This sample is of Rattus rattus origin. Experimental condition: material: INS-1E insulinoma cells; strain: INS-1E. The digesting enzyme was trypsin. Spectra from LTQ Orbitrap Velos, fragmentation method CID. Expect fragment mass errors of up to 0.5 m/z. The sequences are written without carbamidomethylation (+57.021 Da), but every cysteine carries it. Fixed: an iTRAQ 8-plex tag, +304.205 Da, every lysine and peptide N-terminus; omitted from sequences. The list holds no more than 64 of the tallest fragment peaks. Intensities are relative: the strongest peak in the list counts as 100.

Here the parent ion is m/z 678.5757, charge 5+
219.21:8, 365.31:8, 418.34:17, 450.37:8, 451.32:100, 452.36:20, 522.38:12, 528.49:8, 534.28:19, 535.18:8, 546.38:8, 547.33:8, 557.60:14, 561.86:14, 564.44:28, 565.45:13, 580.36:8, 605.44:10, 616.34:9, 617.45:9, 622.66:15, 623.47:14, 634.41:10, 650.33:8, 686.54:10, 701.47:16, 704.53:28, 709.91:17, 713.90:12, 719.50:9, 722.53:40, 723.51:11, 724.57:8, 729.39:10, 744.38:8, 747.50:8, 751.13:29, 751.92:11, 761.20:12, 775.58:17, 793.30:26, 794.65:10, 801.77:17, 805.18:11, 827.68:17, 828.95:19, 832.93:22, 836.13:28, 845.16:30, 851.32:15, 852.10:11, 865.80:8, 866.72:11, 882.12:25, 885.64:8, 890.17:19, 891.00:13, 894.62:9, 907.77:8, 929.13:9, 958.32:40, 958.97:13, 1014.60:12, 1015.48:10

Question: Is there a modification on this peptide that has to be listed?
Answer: No modifications to list.

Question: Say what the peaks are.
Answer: y1+ +K (451.32), y2+ +L (564.44), y4+ +GT (722.53), y14++ (851.32), y15++ +S (894.62), b2+ +ND (534.28), b13++ (845.16), b15++ +PE (958.32), b16++ +I (1014.60), y1+ 13C (452.36), b2+ 13C (535.18), y2+ 13C (565.45), y4+ 13C (723.51)

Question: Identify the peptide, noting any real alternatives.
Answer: NDANPETHAFVTSPEIVTALAIAGTLK (almost certain)

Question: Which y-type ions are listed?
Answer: y1, y2, y4, y14 and y15.

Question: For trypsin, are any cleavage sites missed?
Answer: Zero missed sites.

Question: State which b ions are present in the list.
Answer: b2, b13, b15 and b16.